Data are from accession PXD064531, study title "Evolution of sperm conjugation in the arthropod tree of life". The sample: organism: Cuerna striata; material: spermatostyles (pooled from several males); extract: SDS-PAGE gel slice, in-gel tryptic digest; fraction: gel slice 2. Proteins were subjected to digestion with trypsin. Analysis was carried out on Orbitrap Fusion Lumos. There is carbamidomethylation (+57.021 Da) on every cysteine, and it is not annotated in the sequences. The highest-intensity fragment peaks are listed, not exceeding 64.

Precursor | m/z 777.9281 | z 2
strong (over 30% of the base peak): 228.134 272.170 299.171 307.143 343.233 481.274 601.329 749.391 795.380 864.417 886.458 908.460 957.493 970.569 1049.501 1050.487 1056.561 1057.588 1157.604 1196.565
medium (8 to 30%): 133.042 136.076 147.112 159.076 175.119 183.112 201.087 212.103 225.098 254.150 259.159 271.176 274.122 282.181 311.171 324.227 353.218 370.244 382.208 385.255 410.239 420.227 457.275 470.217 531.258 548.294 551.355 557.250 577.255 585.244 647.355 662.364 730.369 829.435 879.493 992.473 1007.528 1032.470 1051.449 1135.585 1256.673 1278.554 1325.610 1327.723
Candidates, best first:
1. AGVAVTVAGVEGSNPVK (firm)
Calculated mass: 1553.8413 Da
Error: +0.2 ppm
Share of listed intensity explained: 37%
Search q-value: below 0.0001
Measured neutral mass: 1553.842 Da
Order not fixed by the main ion series: A1-V3, G12-S13, P15-V16
Fragment annotation:
mz,ion
147.112,y1
343.233,y3
457.275,y4
601.329,y6
730.369,y7
829.435,y8
886.458,y9
957.493,y10
1056.561,y11
1157.604,y12
1256.673,y13
1327.723,y14
228.134,b3
299.171,b4
481.274,b6-18
271.176,a4
311.171,int(NPV)
Probable second peptide in the scan: ICSHSPLIVQLCK, charge 2, m/z 777.91; its peaks: b2 274.122, y2 307.143, y3 420.227, b5 585.244, y5 647.355, b7 795.380, b8 908.460, y8 970.569, b9 1007.528, b10 1135.585